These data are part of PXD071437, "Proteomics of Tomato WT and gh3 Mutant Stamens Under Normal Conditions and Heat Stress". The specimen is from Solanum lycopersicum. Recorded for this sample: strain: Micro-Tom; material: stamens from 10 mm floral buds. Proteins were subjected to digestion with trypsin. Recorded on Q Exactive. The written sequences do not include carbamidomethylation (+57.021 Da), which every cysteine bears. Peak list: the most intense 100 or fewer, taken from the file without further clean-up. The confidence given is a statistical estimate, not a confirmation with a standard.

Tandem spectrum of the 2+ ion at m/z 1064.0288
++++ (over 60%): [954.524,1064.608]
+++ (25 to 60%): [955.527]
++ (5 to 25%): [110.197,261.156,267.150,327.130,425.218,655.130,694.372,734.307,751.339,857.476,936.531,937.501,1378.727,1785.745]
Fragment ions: 261.156 is y2 +NK | 857.476 is y8 | 954.524 is y9 +P | 1378.727 is y13 | 936.531 is y9-H2O | 937.501 is y9-NH3 | 267.150 is a2 | 327.130 is internal PND | 425.218 is internal PNNV | 955.527 is y9 isotope
Likeliest peptide: FFQPNDPNNVPPGTIIDNK, low, 60%
Observed mass: 2126.043 Da